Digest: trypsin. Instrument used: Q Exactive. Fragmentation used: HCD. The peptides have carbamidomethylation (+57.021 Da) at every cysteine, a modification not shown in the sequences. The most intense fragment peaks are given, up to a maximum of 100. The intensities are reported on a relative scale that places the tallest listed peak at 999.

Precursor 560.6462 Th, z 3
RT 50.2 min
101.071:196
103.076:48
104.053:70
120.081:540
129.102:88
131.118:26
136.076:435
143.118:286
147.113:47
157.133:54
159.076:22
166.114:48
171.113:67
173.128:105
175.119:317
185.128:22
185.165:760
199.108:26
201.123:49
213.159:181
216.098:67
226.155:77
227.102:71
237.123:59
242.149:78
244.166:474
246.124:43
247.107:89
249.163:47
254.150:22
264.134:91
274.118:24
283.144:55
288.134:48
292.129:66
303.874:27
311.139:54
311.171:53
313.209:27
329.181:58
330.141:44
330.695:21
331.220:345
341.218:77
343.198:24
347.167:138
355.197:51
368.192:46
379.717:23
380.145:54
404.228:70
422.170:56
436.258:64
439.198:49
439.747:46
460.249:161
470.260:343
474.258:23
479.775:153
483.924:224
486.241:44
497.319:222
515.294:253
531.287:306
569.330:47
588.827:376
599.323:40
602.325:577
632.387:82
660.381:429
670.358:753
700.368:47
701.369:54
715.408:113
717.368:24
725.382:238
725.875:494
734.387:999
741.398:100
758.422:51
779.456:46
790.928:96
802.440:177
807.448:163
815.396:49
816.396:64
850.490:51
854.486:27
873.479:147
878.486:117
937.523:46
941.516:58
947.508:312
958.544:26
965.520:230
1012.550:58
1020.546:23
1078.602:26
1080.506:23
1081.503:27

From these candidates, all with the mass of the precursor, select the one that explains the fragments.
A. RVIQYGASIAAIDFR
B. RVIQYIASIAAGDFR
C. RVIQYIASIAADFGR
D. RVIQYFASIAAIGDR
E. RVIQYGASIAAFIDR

Option D, RVIQYFASIAAIGDR.

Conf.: 99%
Peak assignments: 602.325 [y6], 120.081 [b2-NH3^2+], 136.076 [immonium Y], 660.381 [b5], 175.119 [y1], 947.508 [b8-H2O], 531.287 [y5], 965.520 [b8], 497.319 [b4], 101.071 [immonium Q], 802.440 [y8], 807.448 [b6], 460.249 [y4], 873.479 [y9], 347.167 [y3], 878.486 [b7], 715.408 [y7], 632.387 [a5], 242.149 [int. AIG], 341.218 [int. VIQ], 404.228 [b6^2+], 850.490 [a7], 439.198 [int. QYF], 249.163 [b4^2+], 937.523 [a8], 779.456 [a6], 439.747 [b7^2+], 330.141 [y3-NH3], 1078.602 [b9], 343.198 [int. ASIA], 474.258 [b8-H2O^2+], 1020.546 [y10], 330.695 [b5^2+]
Looks chimeric with: GINTLVTYDMVPEPK/3 at m/z 559.62, with 147.113 [y1], 171.113 [b2], 244.166 [y2], 470.260 [y4], 569.330 [y5], 700.368 [y6], 815.396 [y7]